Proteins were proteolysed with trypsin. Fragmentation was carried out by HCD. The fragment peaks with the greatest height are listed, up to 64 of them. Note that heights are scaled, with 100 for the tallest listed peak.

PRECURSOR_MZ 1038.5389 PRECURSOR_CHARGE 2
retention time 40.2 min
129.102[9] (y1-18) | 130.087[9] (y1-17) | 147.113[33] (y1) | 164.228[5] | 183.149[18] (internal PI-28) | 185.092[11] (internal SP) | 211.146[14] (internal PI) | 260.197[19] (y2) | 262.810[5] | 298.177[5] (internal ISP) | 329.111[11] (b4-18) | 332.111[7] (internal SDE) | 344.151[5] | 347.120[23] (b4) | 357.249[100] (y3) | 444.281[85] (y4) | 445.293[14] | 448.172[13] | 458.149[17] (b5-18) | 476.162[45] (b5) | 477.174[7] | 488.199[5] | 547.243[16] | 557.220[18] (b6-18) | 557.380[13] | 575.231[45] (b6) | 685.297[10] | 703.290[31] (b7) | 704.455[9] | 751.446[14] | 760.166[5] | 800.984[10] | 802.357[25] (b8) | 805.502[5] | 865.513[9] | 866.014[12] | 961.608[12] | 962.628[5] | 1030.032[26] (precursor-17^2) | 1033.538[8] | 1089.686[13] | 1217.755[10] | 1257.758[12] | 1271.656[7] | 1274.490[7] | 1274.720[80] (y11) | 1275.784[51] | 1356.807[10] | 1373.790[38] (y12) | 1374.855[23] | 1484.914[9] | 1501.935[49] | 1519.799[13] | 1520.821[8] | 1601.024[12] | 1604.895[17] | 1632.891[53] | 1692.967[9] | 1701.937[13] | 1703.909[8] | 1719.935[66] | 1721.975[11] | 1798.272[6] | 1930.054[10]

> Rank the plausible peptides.
SGSDEVQVGQQRTFISPIK
ID confidence: confident
Also possible: none

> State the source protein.
Complement C3 (C3, P01024), residues 1571 to 1589.

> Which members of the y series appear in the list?
y1, y2, y3, y4, y11 and y12.